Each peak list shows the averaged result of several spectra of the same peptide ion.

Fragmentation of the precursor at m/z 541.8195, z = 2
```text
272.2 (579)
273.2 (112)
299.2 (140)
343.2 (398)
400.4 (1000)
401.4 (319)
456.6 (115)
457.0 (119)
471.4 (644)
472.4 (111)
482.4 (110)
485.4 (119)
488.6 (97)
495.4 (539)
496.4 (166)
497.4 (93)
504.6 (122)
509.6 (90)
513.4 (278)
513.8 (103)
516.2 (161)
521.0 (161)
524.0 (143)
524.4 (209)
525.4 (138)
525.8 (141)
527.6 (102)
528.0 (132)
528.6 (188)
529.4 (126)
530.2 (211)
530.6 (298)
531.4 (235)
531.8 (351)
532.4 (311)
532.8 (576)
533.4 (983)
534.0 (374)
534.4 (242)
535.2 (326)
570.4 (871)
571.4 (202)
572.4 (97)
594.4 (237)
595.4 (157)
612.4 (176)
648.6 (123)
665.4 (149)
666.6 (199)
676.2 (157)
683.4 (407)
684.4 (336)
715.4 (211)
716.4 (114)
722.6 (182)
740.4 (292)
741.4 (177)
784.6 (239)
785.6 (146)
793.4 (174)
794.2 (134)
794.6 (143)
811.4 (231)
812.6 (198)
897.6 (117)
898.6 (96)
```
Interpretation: GQLTIVAGAPR (0.99)
Modifications: none | Calculated monoisotopic mass: 1081.6244 Da | Matched intensity: 47% | Stretches of unproven order: G1-Q2, A7-G8, P10-R11
Labelled peaks: 272.2 is y2; 299.2 is b3; 343.2 is y3; 400.4 is y4 or b4; 471.4 is y5; 472.4 is y5 isotope; 495.4 is b5-H2O; 496.4 is b5-H2O isotope; 513.4 is b5 or y10 2+; 532.8 is precursor-H2O 2+; 570.4 is y6; 571.4 is y6 isotope; 594.4 is b6-H2O; 612.4 is b6; 683.4 is y7; 740.4 is b8; 741.4 is b8 isotope; 784.6 is y8; 785.6 is y8 isotope; 793.4 is b9-H2O; 811.4 is b9; 897.6 is y9

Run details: Organism(s): Danio rerio. Peptide fragmentation: CID. Fragment masses are of low resolution, good to about 0.5 m/z.